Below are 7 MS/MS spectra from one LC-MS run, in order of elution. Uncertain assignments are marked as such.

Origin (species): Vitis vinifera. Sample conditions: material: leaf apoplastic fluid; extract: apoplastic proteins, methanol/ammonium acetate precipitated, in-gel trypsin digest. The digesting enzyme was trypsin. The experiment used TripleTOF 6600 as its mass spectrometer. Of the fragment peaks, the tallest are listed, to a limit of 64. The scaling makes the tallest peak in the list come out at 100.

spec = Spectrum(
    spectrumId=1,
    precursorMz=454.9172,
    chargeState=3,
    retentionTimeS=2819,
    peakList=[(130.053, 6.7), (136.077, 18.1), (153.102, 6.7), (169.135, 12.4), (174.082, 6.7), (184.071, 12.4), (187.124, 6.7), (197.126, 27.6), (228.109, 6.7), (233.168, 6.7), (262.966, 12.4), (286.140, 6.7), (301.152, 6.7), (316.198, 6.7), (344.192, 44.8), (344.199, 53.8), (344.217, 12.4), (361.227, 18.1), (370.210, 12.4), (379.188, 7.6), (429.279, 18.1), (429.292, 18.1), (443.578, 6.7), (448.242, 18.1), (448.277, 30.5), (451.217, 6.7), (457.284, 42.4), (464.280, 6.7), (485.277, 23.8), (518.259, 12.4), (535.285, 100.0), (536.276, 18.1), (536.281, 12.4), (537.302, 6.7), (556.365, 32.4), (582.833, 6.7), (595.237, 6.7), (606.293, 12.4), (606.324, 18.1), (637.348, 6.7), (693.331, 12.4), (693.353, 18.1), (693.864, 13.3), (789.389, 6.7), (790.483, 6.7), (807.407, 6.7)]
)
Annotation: 169.135 [a2]; 197.126 [b2]; 301.152 [int. VNS]; 316.198 [a3]; 344.192 [y3-NH3]; 344.199 [b3]; 361.227 [y3]; 429.292 [a4]; 448.242 [y4]; 457.284 [b4]; 518.259 [y5-NH3]; 535.285 [y5]; 536.281 [y5 isotope]; 556.365 [b5]; 606.324 [y6]; 693.353 [y7]; 789.389 [y8-H2O]; 807.407 [y8]
Proposed peptide: (+26.02)-IGFLVNSASSVSR - 0.90
Modified residues: an acetaldehyde adduct on the N-terminus | Precursor error: -0.4 ppm | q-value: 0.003 | Organism: Vitis vinifera | Measured neutral mass: 1361.730 Da

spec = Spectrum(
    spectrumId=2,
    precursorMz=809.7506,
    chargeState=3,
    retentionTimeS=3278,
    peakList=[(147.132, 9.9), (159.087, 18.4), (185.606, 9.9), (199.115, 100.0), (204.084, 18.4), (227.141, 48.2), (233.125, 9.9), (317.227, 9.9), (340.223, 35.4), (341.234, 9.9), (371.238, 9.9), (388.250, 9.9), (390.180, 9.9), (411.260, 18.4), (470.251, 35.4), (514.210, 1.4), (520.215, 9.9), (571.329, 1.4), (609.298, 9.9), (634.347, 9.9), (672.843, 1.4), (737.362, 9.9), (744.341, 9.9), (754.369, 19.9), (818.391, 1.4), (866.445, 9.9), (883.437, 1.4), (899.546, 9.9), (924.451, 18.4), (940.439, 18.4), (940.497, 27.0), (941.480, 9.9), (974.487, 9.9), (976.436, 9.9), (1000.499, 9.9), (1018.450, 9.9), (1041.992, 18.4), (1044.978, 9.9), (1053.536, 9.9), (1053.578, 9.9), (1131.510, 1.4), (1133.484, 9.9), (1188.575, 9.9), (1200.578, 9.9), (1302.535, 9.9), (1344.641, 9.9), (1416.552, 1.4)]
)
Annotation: 227.141 [b2]; 317.227 [y3]; 340.223 [b3]; 371.238 [y4-NH3]; 388.250 [y4]; 411.260 [b4]; 672.843 [y13^2+]; 744.341 [y14-NH3^2+]; 866.445 [y16^2+]; 883.437 [y8]; 940.497 [y9]; 1000.499 [y19-NH3^2+]; 1053.578 [y10]; 1344.641 [y13]
Proposed peptide: (+42.01)-AILAGLDLNC(+57.02)GSFLGQHTEAAVK - 0.40; alternatively none of these - 0.60
Measured neutral mass: 2426.230 Da

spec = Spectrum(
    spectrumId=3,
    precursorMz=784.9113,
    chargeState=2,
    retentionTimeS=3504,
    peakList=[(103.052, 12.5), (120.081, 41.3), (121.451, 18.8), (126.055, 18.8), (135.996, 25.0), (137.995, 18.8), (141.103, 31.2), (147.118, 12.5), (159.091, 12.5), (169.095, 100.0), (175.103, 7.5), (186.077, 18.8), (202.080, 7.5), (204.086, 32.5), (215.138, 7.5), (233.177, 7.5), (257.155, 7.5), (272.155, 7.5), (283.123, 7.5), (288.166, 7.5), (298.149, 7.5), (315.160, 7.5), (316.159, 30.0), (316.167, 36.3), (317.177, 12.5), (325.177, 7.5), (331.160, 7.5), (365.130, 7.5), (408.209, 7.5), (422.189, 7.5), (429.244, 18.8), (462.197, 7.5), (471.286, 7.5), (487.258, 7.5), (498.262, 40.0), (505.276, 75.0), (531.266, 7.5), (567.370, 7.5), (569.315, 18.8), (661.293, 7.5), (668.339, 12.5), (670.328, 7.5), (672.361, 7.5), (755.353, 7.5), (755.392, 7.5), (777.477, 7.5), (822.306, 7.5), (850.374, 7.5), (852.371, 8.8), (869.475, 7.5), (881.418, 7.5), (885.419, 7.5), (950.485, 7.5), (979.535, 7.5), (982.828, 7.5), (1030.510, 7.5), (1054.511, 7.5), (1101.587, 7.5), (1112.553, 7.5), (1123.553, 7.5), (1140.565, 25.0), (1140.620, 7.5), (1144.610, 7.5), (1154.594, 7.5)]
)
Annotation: 120.081 [imm(F)]; 141.103 [a2]; 147.118 [y1]; 169.095 [b2]; 202.080 [int. NS]; 272.155 [int. LSA]; 288.166 [a3]; 298.149 [b3-H2O]; 315.160 [int. LNS]; 316.167 [b3]; 408.209 [y4]; 429.244 [b4]; 462.197 [int. NSYP]; 498.262 [b5-H2O]; 505.276 [y5]; 569.315 [b6-H2O]; 668.339 [y6]; 755.353 [y7]; 852.371 [y8-NH3]; 1123.553 [y11-NH3]; 1140.565 [y11]; 1144.610 [b11-NH3]
Proposed peptide: (+26.02)-AAFLSALNSYPGFGK - 0.90
Modified residues: an acetaldehyde adduct on the N-terminus | Precursor error: +2.9 ppm | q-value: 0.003 | Measured neutral mass: 1567.808 Da

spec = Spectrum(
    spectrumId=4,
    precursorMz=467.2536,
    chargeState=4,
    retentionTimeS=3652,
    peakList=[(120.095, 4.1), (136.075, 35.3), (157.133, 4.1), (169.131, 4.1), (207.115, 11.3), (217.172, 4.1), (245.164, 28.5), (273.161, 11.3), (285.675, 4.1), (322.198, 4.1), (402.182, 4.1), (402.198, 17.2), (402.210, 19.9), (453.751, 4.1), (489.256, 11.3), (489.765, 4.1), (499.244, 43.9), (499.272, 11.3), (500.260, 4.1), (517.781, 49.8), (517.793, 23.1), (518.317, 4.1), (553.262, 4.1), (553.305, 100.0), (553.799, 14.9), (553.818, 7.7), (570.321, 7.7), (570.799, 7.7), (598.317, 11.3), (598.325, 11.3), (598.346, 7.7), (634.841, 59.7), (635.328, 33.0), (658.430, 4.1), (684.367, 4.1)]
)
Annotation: 136.075 [imm(Y)]; 245.164 [a2]; 273.161 [b2]; 402.198 [b3]; 499.244 [b4]; 517.793 [y8^2+]; 553.305 [y9^2+]; 553.799 [y9^2+ isotope]; 570.321 [a5]; 598.325 [b5]; 634.841 [y10^2+]; 635.328 [b11-H2O^2+]; 684.367 [y11^2+]
Proposed peptide: (+26.02)-FVEPVYAAIRDEFRK - 0.35; alternatively none of these - 0.65
Measured neutral mass: 1864.985 Da

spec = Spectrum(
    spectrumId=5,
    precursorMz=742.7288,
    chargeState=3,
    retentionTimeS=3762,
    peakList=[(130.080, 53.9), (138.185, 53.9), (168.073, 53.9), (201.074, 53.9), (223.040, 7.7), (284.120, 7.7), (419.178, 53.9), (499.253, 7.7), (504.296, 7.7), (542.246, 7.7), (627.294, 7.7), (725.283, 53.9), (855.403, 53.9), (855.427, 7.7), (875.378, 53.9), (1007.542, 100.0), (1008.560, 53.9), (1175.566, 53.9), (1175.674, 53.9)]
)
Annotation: 499.253 [b5]; 504.296 [y9^2+]; 627.294 [b6]; 725.283 [b7-NH3]; 855.427 [b8]; 1007.542 [y9]; 1008.560 [y9 isotope]; 1175.674 [y11]
Proposed peptide: (+42.01)-ASINAQDLPVPAPSSFLSLTR - 0.30; alternatively none of these - 0.70
Measured neutral mass: 2225.165 Da

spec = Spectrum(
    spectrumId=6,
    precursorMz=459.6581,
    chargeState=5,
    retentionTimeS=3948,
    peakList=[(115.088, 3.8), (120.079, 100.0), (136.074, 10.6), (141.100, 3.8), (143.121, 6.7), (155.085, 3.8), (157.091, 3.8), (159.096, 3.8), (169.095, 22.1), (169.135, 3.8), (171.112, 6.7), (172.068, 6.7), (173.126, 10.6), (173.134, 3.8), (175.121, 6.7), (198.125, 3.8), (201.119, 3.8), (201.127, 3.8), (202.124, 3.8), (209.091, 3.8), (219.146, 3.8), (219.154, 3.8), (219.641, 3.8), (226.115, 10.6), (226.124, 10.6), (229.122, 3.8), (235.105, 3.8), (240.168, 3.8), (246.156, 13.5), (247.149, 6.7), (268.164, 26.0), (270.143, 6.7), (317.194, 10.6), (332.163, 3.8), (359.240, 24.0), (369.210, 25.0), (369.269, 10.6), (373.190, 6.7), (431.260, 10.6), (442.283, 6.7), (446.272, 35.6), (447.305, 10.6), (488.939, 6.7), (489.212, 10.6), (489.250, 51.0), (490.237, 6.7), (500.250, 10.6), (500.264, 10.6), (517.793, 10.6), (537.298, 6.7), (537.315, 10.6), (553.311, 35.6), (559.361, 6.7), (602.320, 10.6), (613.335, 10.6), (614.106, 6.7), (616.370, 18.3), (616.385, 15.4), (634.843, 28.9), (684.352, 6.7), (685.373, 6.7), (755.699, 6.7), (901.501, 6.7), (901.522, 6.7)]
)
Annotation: 120.079 [imm(F)]; 141.100 [a2]; 143.121 [int. AV-CO]; 155.085 [int. PG]; 169.095 [b2]; 171.112 [int. AV]; 172.068 [int. NG]; 173.126 [int. VT-CO]; 175.121 [y1]; 198.125 [int. PQ-CO]; 201.119 [int. VT]; 226.115 [int. PQ]; 229.122 [y2-NH3]; 240.168 [a3]; 246.156 [y2]; 268.164 [b3]; 270.143 [int. TPA]; 359.240 [y3]; 369.210 [b4]; 373.190 [int. PQF]; 446.272 [y4]; 537.298 [b6]; 559.361 [y5]; 616.385 [y6]; 684.352 [b7]
Proposed peptide: (+26.02)-AAVTPAFAPQFPGLNGLGLSIAR - 0.45; alternatively (+26.02)-AAVTPAFAPQFPGLNGLGLSLAR - 0.45
The sequence fits with Ile and with Leu.
Measured neutral mass: 2293.254 Da

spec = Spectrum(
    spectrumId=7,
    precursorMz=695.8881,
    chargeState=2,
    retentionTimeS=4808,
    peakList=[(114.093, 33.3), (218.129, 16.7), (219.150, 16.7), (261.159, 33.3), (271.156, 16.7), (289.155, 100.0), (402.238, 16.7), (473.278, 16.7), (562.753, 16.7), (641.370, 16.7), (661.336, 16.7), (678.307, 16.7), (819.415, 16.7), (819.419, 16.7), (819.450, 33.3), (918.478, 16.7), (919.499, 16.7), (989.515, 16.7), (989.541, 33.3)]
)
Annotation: 114.093 [a1]; 261.159 [a2]; 289.155 [b2]; 402.238 [b3]; 473.278 [b4]; 819.419 [y7]; 918.478 [y8]; 989.541 [y9]
Proposed peptide: (+42.01)-VFLAVIEDLMAK - 0.40; alternatively none of these - 0.60
Measured neutral mass: 1389.762 Da